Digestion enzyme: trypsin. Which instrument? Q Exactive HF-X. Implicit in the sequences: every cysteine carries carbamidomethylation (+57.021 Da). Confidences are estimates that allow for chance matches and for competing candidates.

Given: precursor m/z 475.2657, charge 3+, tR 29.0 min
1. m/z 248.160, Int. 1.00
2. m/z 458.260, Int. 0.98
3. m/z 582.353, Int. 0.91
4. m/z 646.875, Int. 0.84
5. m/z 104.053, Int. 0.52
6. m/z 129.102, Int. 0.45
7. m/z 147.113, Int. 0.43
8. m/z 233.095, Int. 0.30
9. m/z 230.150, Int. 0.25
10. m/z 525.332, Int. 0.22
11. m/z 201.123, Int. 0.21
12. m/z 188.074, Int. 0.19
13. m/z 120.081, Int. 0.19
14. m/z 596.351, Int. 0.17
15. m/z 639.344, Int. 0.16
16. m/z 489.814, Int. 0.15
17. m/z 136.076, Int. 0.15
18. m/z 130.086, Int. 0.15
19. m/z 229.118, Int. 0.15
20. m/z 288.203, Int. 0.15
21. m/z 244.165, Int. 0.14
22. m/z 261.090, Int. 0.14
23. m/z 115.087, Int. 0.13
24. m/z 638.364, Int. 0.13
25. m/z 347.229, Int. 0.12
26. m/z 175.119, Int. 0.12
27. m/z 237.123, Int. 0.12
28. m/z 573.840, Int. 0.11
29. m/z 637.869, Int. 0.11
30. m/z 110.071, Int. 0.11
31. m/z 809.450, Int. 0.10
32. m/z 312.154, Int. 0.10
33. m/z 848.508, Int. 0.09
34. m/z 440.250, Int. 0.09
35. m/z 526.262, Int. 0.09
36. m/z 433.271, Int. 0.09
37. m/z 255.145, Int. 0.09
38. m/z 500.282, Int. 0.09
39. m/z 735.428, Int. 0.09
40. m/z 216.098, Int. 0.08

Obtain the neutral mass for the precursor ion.
1422.775 Da, the result of (m/z minus 1.00728) times 3.

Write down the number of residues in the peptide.
12 residues.

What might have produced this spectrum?
MENALIRPINPR
Match confidence: very strong

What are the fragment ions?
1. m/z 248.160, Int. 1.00 none
2. m/z 458.260, Int. 0.98 none
3. m/z 582.353, Int. 0.91 y10^2
4. m/z 646.875, Int. 0.84 y11^2
5. m/z 104.053, Int. 0.52 imm M
6. m/z 129.102, Int. 0.45 none
7. m/z 147.113, Int. 0.43 none
8. m/z 233.095, Int. 0.30 a2
9. m/z 230.150, Int. 0.25 none
10. m/z 525.332, Int. 0.22 y9^2
11. m/z 201.123, Int. 0.21 none
12. m/z 188.074, Int. 0.19 none
13. m/z 120.081, Int. 0.19 none
14. m/z 596.351, Int. 0.17 y5
15. m/z 639.344, Int. 0.16 none
16. m/z 489.814, Int. 0.15 y8^2
17. m/z 136.076, Int. 0.15 none
18. m/z 130.086, Int. 0.15 none
19. m/z 229.118, Int. 0.15 none
20. m/z 288.203, Int. 0.15 none
21. m/z 244.165, Int. 0.14 none
22. m/z 261.090, Int. 0.14 b2
23. m/z 115.087, Int. 0.13 none
24. m/z 638.364, Int. 0.13 y11-17^2
25. m/z 347.229, Int. 0.12 none
26. m/z 175.119, Int. 0.12 y1
27. m/z 237.123, Int. 0.12 none
28. m/z 573.840, Int. 0.11 y10-17^2
29. m/z 637.869, Int. 0.11 y11-18^2
30. m/z 110.071, Int. 0.11 none
31. m/z 809.450, Int. 0.10 none
32. m/z 312.154, Int. 0.10 none
33. m/z 848.508, Int. 0.09 y7-17
34. m/z 440.250, Int. 0.09 none
35. m/z 526.262, Int. 0.09 none
36. m/z 433.271, Int. 0.09 y7^2
37. m/z 255.145, Int. 0.09 y2-17
38. m/z 500.282, Int. 0.09 none
39. m/z 735.428, Int. 0.09 y6-17
40. m/z 216.098, Int. 0.08 none

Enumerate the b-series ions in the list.
b2.

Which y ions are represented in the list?
y1, y5, y7, y8, y9, y10 and y11.